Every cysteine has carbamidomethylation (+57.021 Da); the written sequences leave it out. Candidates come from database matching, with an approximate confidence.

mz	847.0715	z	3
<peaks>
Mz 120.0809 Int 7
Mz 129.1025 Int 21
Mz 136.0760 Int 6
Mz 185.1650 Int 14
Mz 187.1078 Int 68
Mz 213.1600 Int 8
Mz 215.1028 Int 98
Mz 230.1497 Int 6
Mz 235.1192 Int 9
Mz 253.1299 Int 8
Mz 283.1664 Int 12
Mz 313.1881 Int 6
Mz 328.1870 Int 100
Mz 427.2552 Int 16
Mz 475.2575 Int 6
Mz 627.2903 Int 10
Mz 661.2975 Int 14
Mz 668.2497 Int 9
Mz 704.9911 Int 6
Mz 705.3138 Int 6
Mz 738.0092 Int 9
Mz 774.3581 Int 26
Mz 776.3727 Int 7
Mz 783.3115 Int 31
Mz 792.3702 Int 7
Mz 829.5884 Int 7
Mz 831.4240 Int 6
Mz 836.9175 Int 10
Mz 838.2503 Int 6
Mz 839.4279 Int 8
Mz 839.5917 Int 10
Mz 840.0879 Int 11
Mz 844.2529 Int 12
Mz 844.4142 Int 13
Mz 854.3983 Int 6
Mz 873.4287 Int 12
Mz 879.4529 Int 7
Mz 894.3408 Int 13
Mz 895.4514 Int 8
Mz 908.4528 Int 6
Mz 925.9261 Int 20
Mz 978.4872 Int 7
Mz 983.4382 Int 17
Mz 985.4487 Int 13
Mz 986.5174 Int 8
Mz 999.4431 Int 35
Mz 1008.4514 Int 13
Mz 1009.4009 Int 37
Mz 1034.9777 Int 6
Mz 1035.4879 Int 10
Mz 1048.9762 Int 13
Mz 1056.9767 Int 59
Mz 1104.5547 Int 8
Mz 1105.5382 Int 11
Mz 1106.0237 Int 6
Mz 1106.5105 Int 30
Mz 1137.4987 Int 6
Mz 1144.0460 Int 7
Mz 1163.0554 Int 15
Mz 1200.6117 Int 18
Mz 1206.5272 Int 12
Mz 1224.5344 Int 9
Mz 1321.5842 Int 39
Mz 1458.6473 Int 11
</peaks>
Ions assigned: {"y2 +HP": 253.13, "y7": 783.31, "y9 +PE": 1009.40, "y10 +K": 1137.50, "y11 +S": 1224.53, "y12 +P": 1321.58, "y12++": 661.30, "y13 +H": 1458.65, "y16++ +YTK": 925.93, "y17++ +D": 983.44, "y18++ +F": 1056.98, "y19++ +V": 1106.51, "y19+++": 738.01, "y20++ +L": 1163.06, "b2 +DV": 215.10, "b3 +L": 328.19, "b4 +V": 427.26, "b20++": 1144.05, "y2-H2O": 235.12, "y6-H2O": 668.25, "y8-H2O": 894.34, "y11-H2O": 1206.53, "b10-H2O": 1200.61, "a2": 187.11, "int VL-CO": 185.17, "int VL": 213.16, "int TK": 230.15, "int PSK": 313.19, "int LVFD": 475.26, "imm. F": 120.08, "imm. Y": 136.08}
Possible peptides:
* DVLVFDYTKHPSKPEPSGECHP (0.99)
Modifications: only the fixed ones | Elemental formula: C113H167N29O36S | Calculated mass: 2538.1849 Da | Precursor mass error: +3.0 ppm | Backbone bonds with an ion: 12 of 21 | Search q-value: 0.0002 | From protein: Probable histone-binding protein Caf1 (LOC113509042, A0A7E5X604) | Measured neutral mass: 2538.193 Da | Residues whose order the peaks leave open: D1-V2, Y7-K9, P14-E15, P16-C20, H21-P22

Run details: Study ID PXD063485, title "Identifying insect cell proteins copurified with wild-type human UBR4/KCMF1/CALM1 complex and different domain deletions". Material from Trichoplusia ni was analysed. The sample: strain: High Five cells; material: purified recombinant human UBR4/KCMF1/CALM1 complex with copurified insect proteins; extract: HisTrap affinity and size-exclusion purification. The digest was prepared with Asp-N. Instrument: Orbitrap Exploris 480; fragmentation: HCD.